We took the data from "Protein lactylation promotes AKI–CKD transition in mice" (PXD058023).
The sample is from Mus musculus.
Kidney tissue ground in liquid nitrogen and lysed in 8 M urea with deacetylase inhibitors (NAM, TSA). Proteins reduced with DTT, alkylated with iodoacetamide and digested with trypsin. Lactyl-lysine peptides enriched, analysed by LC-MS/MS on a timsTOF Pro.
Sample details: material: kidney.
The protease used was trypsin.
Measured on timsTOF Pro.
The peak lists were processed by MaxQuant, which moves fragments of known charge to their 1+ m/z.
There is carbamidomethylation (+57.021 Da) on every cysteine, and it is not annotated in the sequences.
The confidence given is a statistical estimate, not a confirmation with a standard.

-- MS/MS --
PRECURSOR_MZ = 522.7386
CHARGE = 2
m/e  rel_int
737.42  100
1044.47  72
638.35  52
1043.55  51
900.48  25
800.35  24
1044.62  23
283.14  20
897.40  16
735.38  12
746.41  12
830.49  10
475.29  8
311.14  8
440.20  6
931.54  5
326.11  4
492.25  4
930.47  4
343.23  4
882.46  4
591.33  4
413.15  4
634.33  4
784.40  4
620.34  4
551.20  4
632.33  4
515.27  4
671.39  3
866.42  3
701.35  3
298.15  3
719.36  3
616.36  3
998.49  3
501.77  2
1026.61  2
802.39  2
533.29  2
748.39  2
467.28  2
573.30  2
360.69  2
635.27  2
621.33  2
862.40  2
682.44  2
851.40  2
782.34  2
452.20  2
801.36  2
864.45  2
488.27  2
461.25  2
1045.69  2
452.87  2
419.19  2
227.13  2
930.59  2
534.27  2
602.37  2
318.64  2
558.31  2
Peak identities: 326.11 [y2] | 413.15 [y3] | 800.35 [y6] | 897.40 [y7] | 632.33 [b5] | 719.36 [b6] | 440.20 [b7++] | 782.34 [y6-H2O] | 701.35 [b6-H2O] | 1044.47 [parent]
Proposed peptide: FPHLHSCF
Estimated confidence: 70%
Alternatives: none found
Neutral mass: 1043.463 Da